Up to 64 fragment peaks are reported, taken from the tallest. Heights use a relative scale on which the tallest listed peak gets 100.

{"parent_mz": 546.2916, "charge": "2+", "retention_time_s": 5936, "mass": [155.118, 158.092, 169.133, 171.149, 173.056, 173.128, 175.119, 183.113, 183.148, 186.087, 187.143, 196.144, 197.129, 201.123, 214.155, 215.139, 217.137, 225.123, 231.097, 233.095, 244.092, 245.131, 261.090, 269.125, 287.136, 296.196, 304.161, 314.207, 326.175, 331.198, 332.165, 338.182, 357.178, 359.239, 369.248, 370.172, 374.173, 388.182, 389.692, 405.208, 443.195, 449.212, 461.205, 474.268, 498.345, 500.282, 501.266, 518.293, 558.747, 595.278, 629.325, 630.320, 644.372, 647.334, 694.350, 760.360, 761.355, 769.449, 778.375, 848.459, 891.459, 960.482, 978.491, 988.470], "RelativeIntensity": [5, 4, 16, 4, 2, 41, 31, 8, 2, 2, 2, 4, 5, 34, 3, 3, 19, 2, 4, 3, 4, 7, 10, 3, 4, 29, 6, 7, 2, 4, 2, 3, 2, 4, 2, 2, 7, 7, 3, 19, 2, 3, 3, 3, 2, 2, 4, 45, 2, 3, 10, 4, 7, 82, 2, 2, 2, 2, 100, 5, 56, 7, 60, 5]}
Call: LSLMELTER (confidence 0.99)
Chemical formula: C46H82N12O16S | Monoisotopic mass: 1090.5692 Da | Precursor error: -0.5 ppm | Bonds covered: 8 of 8 | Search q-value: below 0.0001 | Protein's organism: Ruegeria pomeroyi
Assigned peaks: y1 (175.119), y2 (304.161), y3 (405.208), y4 (518.293), y5 (647.334), y6 (778.375), y6++ (389.692), y7 (891.459), y8 (978.491), b2 (201.123), b3 (314.207), y1-NH3 (158.092), y2-NH3 (287.136), y3-NH3 (388.182), y4-H2O (500.282), y4-NH3 (501.266), y5-H2O (629.325), y6-H2O (760.360), y6-NH3 (761.355), y8-H2O (960.482), b2-H2O (183.113), b3-H2O (296.196), a2 (173.128), internal-LT-CO (187.143), internal-LT-H2O (197.129), internal-LT (215.139), internal-LM-CO (217.137), internal-TE (231.097), internal-ME-CO (233.095), internal-LM (245.131), internal-ME (261.090), internal-SLM (332.165), internal-LME (374.173), internal-SLME (461.205)

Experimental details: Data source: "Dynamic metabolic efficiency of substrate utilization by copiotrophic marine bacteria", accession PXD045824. Organisms in this study: Alteromonas macleodii and Ruegeria pomeroyi DSS-3. Sample details: strain: DSS-3; material: cells; medium: acetate. Peptides were generated by digestion with trypsin. Source instrument: Orbitrap Fusion.